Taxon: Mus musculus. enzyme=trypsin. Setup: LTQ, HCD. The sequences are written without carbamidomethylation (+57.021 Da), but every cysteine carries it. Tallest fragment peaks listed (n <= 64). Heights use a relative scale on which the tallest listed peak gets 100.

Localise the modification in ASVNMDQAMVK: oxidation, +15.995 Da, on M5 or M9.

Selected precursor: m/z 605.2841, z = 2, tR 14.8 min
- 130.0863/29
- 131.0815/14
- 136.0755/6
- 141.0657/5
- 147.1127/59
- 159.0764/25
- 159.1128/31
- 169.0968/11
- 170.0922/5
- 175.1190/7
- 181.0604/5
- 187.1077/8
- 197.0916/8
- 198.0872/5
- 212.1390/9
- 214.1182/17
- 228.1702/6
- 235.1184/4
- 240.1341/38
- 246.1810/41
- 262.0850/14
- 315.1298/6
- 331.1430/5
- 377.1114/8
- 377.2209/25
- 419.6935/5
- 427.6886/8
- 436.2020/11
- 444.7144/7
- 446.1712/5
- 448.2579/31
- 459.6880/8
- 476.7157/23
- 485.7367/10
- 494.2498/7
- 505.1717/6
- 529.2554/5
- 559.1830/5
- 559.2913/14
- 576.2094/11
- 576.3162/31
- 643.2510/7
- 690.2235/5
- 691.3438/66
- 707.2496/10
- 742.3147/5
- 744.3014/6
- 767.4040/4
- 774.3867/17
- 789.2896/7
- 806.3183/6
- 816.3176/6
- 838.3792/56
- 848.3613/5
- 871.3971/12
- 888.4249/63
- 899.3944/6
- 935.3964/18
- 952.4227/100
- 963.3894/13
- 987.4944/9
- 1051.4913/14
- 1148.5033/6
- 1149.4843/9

Localized to M5: ASVNM(ox)DQAMVK. A modification at M5 accounts for y4 at 448.2579, y5 at 576.3162 and y6 at 691.3438, whereas one at M9 does not.

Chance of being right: 99%
Fragment annotation:
m/z 130.0863: y1-17
m/z 131.0815: a2
m/z 141.0657: b2-18
m/z 147.1127: y1
m/z 159.0764: b2
m/z 159.1128: SV-28 internal
m/z 169.0968: SV-18 internal
m/z 187.1077: SV internal
m/z 214.1182: VN internal
m/z 228.1702: y2-18
m/z 240.1341: b3-18
m/z 246.1810: y2
m/z 262.0850: NM(ox) internal
m/z 315.1298: DQA internal
m/z 331.1430: QAM internal
m/z 377.1114: NM(ox)D internal
m/z 377.2209: y3
m/z 419.6935: y7(2+)
m/z 444.7144: y8-64(2+)
m/z 446.1712: DQAM internal
m/z 448.2579: y4
m/z 476.7157: y8(2+)
m/z 505.1717: NM(ox)DQ internal
m/z 559.2913: y5-17
m/z 576.3162: y5
m/z 691.3438: y6
m/z 744.3014: b7-18
m/z 816.3176: b8-17
m/z 838.3792: y7
m/z 888.4249: y8-64
m/z 935.3964: y8-17
m/z 952.4227: y8
m/z 987.4944: y9-64
m/z 1051.4913: y9